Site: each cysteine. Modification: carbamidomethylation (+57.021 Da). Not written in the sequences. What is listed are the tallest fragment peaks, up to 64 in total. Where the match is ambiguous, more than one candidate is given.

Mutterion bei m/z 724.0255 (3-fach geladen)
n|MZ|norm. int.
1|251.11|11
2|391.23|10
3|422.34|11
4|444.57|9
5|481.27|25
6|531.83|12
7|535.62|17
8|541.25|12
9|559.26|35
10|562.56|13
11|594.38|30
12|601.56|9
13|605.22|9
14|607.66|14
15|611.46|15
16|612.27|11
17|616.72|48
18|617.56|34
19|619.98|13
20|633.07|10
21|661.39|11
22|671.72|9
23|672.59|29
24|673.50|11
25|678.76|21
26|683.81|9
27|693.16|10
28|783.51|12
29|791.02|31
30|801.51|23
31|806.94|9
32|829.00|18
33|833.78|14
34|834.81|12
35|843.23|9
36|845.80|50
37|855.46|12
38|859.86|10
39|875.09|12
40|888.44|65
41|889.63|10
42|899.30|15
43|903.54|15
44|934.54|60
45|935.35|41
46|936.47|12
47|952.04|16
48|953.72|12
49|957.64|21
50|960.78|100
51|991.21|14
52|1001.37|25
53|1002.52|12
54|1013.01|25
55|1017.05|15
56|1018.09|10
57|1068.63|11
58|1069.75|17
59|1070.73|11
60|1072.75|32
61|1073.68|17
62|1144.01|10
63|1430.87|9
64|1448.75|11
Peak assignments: 422.34 (y3+); 559.26 (y4+); 801.51 (y6+); 888.44 (y7+); 1001.37 (y8+); 1072.75 (y9+); 1448.75 (y13+); 845.80 (y15++); 960.78 (y17++); 1017.05 (y18++); 251.11 (b2+); 481.27 (b4+); 594.38 (b5+); 875.09 (b16++); 783.51 (y6-H2O+); 633.07 (b12-H2O++); 672.59 (y5+ or y18-H2O+++); 889.63 (y7+ iso1); 1002.52 (y8+ iso1); 1073.68 (y9+ iso1)
Potential peptides:
1) HLDDLKGTFAALSELHCDK, probability 99%
Theoretical neutral mass: 2169.0525 Da
Intensity explained: 43%
Protein match: Hemoglobin subunit beta (HBB, P02070)
Position in protein: 76-94
Species: Bos taurus
Observed mass: 2169.055 Da
Order not fixed by the main ion series: G7-A10, E14-L15, C17-K19

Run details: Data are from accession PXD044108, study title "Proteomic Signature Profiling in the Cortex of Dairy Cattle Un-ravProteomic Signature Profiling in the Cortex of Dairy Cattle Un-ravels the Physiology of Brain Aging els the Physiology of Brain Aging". Derived from Bos taurus. Sample conditions: material: brain cortex; health: healthy; treatment: adult (7-12 years). Protease for the digest: trypsin. How were the spectra acquired? On LTQ Orbitrap, using CID. Fragments were measured at unit resolution, so match them within 0.5 m/z.